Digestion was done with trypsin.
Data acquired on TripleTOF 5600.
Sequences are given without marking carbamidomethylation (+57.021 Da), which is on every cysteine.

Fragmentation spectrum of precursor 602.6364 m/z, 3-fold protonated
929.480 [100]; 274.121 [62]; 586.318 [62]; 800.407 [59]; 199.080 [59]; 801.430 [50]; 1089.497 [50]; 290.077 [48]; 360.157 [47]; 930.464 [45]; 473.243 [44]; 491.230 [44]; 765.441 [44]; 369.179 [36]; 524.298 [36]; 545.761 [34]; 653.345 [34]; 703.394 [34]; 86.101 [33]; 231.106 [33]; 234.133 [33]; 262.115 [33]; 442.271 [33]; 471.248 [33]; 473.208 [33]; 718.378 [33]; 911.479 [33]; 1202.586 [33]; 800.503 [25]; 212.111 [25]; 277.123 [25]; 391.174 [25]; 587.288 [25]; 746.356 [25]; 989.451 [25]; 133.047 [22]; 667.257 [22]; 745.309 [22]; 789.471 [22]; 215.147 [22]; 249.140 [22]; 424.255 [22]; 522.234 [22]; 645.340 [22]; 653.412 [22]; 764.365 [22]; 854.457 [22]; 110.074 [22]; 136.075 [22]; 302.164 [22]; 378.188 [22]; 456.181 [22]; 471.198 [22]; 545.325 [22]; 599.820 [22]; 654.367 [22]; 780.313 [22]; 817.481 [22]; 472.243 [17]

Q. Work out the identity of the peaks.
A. 524.30 y4 | 653.35 y5 | 800.41 y6 | 929.48 y7 | 1089.50 y8 | 1202.59 y9 | 262.12 b2 | 491.23 b4 | 764.37 y12-NH3++ | 473.21 b4-H2O | 587.29 b5-NH3 | 989.45 b8-NH3 | 136.08 imm Y

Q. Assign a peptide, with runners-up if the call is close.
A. NFQTILCEFETLYK
P(correct): 0.99
Other candidates: none in contention

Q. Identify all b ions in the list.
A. b2 and b4.

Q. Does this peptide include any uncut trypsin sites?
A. No missed sites.